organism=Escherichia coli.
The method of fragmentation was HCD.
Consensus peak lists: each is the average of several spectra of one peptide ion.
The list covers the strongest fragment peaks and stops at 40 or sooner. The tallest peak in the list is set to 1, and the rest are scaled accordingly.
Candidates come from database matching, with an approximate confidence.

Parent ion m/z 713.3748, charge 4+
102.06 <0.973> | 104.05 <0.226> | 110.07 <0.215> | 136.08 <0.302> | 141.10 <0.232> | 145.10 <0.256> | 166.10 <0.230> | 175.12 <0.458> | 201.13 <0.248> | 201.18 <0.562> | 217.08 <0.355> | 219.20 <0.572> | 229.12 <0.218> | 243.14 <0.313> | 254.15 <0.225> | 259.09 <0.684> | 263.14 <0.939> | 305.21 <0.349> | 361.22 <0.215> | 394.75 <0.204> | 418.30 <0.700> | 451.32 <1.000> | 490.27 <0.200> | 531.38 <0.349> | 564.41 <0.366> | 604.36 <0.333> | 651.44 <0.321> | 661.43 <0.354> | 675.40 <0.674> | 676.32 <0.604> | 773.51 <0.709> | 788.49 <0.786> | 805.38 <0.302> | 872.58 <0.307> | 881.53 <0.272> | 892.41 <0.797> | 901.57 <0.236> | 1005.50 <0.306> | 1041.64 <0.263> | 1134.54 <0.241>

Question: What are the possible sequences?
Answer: [iTRAQ8plex]-LIELVEESGISELEISEGEESVR
Conf.: 0.99

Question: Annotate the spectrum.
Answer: 175.12 y1+, 361.22 y3+, 490.27 y4+, 805.38 y7+, 892.41 y8+, 1005.50 y9+, 1134.54 y10+, 418.30 b1+, 531.38 b2+, 773.51 b4+, 872.58 b5+, 102.06 immonium E, 305.21 intact tag

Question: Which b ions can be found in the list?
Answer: b1, b2, b4 and b5.

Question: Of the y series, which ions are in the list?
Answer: y1, y3, y4, y7, y8, y9 and y10.

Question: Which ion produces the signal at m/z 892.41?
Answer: You are looking at y8+ at m/z 892.41, which corresponds to the last 8 residues (SEGEESVR), charge 1+.

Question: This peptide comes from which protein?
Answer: Biotin carboxyl carrier protein of acetyl-CoA carboxylase (accB, P0ABD8), residues 9 to 31.